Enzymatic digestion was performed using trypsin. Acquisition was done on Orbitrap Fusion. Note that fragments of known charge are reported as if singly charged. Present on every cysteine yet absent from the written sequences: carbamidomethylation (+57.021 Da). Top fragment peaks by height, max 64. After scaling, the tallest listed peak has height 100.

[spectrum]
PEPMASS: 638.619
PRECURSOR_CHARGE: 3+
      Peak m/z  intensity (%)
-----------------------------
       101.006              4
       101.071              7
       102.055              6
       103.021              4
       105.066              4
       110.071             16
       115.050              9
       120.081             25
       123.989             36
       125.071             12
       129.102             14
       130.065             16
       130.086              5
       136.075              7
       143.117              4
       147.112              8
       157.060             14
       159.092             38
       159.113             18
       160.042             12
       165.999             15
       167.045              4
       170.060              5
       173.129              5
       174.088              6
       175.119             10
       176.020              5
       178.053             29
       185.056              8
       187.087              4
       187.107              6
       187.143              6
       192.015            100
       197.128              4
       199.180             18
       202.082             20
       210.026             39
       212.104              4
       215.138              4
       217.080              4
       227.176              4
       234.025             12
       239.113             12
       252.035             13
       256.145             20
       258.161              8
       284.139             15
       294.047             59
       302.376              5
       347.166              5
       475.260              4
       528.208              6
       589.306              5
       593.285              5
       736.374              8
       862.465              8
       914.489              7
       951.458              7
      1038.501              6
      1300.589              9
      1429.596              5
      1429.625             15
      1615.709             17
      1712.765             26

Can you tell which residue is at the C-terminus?
R (arginine).

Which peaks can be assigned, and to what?
* 175.119 = y1 +R
* 347.166 = y3 +GD
* 174.088 = y3^2+
* 475.260 = y4 +K
* 589.306 = y5 +N
* 736.374 = y6 +F
* 951.458 = y8 +SQ
* 1038.501 = y9 +S
* 593.285 = y10^2+ +F
* 1300.589 = y11 +D
* 1429.625 = y12 +E
* 1615.709 = y13 +W
* 1712.765 = y14 +P
* 202.082 = b2 +SN
* 185.056 = b2-17
* 528.208 = int PWED
* 101.071 = immonium Q
* 102.055 = immonium E
* 120.081 = immonium F
* 159.092 = immonium W

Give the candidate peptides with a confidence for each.
SNPWEDFSSQFNKGDR [very strong, 99%]

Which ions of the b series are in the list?
b2.

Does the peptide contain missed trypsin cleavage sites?
1 missed, following K13.

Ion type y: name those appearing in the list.
y1, y3, y4, y5, y6, y8, y9, y10, y11, y12, y13 and y14.

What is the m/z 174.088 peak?
Assignment for m/z 174.088: y3^2+, i.e. the last 3 residues (GDR), charge 2+.